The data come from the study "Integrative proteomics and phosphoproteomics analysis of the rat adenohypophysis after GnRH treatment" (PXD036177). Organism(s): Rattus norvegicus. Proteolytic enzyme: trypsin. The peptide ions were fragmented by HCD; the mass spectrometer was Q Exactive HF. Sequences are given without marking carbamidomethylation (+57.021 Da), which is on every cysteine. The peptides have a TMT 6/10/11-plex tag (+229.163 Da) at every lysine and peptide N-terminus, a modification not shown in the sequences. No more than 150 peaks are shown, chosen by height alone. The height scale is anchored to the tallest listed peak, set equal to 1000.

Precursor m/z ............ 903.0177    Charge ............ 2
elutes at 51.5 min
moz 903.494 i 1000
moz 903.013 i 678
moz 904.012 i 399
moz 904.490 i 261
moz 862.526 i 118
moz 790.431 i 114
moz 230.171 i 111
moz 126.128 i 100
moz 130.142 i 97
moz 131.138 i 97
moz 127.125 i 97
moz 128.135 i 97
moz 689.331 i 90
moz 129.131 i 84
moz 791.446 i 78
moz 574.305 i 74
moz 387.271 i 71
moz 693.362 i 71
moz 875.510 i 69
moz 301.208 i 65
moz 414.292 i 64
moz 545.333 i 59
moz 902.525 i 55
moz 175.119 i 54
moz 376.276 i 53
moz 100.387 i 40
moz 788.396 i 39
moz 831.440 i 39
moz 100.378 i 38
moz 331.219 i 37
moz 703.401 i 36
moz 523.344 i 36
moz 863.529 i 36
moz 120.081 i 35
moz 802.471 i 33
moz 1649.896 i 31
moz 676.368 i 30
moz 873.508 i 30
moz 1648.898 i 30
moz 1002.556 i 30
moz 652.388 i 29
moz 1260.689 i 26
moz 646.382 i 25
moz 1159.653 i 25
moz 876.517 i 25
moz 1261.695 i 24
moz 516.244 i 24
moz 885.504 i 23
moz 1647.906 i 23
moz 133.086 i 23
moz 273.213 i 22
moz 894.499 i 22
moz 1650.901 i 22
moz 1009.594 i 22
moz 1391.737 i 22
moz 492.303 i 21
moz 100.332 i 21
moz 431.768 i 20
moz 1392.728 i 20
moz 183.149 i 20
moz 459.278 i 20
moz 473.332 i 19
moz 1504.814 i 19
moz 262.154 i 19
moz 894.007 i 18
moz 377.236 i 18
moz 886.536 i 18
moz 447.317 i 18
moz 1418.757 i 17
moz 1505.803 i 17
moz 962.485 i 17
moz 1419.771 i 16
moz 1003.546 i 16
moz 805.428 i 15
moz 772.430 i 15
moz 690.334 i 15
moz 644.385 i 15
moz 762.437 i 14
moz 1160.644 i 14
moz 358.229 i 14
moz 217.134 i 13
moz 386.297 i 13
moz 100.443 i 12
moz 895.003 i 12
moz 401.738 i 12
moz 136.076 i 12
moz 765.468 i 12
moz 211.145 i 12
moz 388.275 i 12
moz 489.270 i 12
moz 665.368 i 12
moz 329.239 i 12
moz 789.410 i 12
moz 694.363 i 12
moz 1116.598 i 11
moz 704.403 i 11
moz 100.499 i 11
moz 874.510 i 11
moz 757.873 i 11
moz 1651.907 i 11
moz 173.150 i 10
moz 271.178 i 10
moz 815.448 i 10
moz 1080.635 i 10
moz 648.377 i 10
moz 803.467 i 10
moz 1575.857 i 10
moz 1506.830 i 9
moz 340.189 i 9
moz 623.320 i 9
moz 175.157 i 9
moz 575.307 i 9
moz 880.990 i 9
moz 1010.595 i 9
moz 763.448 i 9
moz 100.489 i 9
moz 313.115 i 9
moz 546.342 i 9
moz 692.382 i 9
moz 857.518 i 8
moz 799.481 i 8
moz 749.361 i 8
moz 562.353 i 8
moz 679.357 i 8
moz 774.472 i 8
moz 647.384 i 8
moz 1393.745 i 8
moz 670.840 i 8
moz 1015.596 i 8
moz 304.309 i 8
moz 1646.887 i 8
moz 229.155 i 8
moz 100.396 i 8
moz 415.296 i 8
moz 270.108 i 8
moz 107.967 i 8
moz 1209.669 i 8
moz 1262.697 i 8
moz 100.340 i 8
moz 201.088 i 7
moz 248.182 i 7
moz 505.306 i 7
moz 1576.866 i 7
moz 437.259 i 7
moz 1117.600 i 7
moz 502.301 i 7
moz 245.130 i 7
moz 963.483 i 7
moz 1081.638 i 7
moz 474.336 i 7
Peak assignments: y1 +R 175.119; y3 +VI 387.271; y4 +D 502.301; y9 1015.596; y11 +GS 1159.653; y12 +T 1260.689; y13 +M 1391.737; y14 +L 1504.814; b1 +A 301.208; b2 +L 414.292; b3 +M 545.333; b4 +T 646.382; b5 +G 703.401; b6 +S 790.431; b12 1418.757; y2-NH3 271.178; b6-H2O 772.430; b7-H2O 885.504; a1 273.213; a2 386.297; a6 762.437; precursor-H2O 2+ 894.007; precursor-NH3 2+ 894.499; precursor 2+ 903.013; int PGFVD 516.244; Imm-F 120.081; whole tag 230.171; reporter 126.128; reporter 127.125; reporter 128.135; reporter 129.131; reporter 130.142; reporter 131.138; y3 isotope 388.275; b2 isotope 415.296; b4 isotope 647.384; b5 isotope 704.403; precursor-NH3 2+ isotope 895.003; y12 isotope 1261.695; y12 2nd isotope 1262.697; b12 isotope 1419.771
Best hit: ALMTGSLPGFVDVIR (firm)
Modified residues: only the fixed ones
Elemental formula: C79[13C]4H138N19[15N]O22S
Precursor neutral mass: 1804.021 Da